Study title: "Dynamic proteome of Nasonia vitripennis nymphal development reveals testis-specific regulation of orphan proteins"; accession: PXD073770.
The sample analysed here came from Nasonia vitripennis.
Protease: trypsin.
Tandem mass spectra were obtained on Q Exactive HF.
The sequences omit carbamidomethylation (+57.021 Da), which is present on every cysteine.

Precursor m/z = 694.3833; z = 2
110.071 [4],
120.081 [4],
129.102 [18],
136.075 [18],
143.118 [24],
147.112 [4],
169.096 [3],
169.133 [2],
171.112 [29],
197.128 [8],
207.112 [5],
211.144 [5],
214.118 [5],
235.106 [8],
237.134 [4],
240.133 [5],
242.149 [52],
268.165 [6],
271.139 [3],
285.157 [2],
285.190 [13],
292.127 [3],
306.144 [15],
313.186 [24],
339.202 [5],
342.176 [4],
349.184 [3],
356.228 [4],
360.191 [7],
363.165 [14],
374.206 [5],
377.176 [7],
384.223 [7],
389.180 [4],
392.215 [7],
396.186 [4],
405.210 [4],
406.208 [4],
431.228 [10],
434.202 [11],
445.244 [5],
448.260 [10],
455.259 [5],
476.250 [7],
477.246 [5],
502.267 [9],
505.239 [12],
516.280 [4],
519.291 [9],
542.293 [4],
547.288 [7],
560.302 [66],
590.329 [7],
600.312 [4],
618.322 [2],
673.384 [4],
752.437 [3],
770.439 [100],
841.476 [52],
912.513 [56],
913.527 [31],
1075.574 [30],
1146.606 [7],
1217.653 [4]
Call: GIAAYAAPLPASSAK (99%)
Modified residues: none | Theoretical neutral mass: 1386.7507 Da | Species: Nasonia vitripennis
Fragment matches:
y8	770.439
y6	560.302
y10	912.513
b3	242.149
y9	841.476
y11	1075.574
b2	171.112
b4	313.186
a2	143.118
imm. Y	136.075
y1-H2O	129.102
int AAY	306.144
a4	285.190
a6	519.291
int AY	235.106
b6	547.288
y12	1146.606
b5	476.250
a7	590.329
y4	392.215
int PL	211.144
y5-H2O	445.244
y4-H2O	374.206
int AAP	240.133
int AY-CO	207.112
y1	147.112
y13	1217.653
b7-H2O	600.312
y6-H2O	542.293
y7	673.384
int AP	169.096
b7	618.322